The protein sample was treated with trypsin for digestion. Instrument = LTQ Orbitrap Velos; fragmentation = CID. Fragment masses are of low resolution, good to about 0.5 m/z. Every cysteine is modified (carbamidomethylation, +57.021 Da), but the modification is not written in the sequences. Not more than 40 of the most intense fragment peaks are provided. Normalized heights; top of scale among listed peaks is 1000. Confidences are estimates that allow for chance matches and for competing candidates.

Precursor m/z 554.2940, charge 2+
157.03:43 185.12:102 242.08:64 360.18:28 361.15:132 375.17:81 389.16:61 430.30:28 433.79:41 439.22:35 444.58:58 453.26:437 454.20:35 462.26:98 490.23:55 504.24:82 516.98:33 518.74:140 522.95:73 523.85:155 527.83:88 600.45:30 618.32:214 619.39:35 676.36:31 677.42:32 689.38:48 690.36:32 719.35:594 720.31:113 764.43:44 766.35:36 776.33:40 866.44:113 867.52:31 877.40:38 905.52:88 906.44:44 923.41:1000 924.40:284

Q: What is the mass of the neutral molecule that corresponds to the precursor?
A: It comes to 1106.573 Da, via (m/z − 1.00728) × 2.

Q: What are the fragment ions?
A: 923.41 = y8, 719.35 = y6, 453.26 = y8-H2O(2+), 924.40 = y8 M+1, 618.32 = y5, 518.74 = y9(2+), 361.15 = a4, 720.31 = y6 M+1, 866.44 = y7, 185.12 = b2, 462.26 = y8(2+) or a5, 905.52 = a9 or y8-H2O, 504.24 = y4, 375.17 = y3, 242.08 = b3, 389.16 = b4, 490.23 = b5, 433.79 = y7(2+), 619.39 = y5 M+1, 867.52 = y7 M+1, 360.18 = y6(2+)

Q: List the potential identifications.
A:
1) AIGFTNETVR, secure